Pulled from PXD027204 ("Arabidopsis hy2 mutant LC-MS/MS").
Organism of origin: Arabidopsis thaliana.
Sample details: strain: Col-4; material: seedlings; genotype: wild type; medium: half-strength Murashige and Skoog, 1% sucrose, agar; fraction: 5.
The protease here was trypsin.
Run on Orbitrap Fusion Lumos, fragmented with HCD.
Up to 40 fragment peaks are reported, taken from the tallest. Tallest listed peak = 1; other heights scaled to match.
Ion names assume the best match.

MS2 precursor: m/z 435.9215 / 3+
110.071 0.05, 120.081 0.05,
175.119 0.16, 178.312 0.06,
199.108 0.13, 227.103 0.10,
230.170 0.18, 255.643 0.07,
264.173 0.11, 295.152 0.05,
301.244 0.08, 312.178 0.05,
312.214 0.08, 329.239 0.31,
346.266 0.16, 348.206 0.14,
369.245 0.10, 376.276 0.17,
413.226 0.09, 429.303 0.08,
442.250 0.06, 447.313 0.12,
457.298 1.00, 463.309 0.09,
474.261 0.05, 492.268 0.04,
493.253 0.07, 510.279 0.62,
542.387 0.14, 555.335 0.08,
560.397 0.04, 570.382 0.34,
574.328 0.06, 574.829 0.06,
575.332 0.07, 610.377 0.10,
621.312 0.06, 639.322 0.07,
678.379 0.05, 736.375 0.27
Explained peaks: y1 at 175.119, y2 at 312.178, y3 at 413.226, y4 at 510.279, y4 2+ at 255.643, y5 at 639.322, y6 at 736.375, b1 at 329.239, b2 at 457.298, b3 at 570.382, y2-NH3 at 295.152, y4-H2O at 492.268, y4-NH3 at 493.253, y5-H2O at 621.312, a1 at 301.244, a2 at 429.303, a3 at 542.387, internal PT at 199.108, internal PE at 227.103, immonium H at 110.071, intact tag at 230.170
Match: (tmt)-VQIPEPTHR
How sure: high, 99%
Other possibilities: none
Calculated monoisotopic mass: 1304.7404 Da
Precursor mass error: +1.8 ppm
Backbone bonds with an ion: 8 of 8
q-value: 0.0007
Neutral mass: 1304.743 Da
Stretches of unproven order: none